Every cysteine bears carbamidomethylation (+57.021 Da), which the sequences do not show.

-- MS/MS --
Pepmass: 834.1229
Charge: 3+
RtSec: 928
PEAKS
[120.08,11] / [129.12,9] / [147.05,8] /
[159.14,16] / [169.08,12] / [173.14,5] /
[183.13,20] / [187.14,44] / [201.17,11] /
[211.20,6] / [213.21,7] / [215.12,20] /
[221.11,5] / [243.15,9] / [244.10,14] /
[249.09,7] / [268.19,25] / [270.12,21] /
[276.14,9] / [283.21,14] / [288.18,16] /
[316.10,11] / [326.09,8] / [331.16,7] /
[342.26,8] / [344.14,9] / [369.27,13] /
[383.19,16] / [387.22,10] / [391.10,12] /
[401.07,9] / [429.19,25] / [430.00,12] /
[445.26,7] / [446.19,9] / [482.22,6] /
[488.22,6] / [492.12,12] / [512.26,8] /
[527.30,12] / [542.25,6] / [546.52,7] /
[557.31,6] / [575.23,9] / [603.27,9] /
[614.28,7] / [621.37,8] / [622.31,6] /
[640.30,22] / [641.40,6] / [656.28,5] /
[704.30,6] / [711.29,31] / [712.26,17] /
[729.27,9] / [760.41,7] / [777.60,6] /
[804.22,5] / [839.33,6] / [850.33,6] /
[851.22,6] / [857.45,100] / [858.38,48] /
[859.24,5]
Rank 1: VSVTLETFQDLSLPIPGKEDLAK (confidence 90%)
Modifications: none
Mass error: -0.1 ppm
Intensity explained: 47%
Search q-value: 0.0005
Measured neutral mass: 2499.347 Da
Order not shown by the fragments: V1-S2, V3-T4, L5-I15, G17-K18, L21-A22
Explained peaks: y1 = 147.05, y3 = 331.16, y4 = 446.19, y5 = 575.23, y5^2 = 288.18, y7 = 760.41, y8 = 857.45, b2 = 187.14, b4 = 387.22, y1-H2O = 129.12, y2-NH3 = 201.17, y5-H2O = 557.31, b2-H2O = 169.08, b3-H2O = 268.19, b4-H2O = 369.27, b5-H2O = 482.22, a2 = 159.14, y4-NH3 or y8^2 = 429.19, immonium F = 120.08, y8 M+1 = 858.38

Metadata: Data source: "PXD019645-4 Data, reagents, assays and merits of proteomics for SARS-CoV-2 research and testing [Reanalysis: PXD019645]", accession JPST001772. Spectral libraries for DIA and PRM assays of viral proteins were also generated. Enzyme: trypsin. Spectra were acquired on Orbitrap Fusion Lumos. Fragment m/z values are accurate only to about 0.5.